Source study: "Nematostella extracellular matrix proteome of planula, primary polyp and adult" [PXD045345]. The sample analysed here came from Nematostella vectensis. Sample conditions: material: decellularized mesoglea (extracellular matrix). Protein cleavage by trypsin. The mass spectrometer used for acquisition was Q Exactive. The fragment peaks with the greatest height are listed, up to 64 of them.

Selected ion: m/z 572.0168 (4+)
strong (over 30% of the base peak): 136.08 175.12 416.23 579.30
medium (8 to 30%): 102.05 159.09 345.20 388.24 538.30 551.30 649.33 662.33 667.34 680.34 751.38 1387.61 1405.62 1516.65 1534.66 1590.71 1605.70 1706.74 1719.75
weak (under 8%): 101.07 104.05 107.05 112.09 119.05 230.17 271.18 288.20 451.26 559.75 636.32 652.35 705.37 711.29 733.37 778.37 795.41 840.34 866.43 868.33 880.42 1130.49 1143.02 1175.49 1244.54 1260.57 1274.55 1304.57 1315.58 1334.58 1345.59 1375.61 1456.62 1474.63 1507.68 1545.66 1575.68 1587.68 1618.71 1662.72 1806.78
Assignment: no reliable match
Observed mass: 2284.038 Da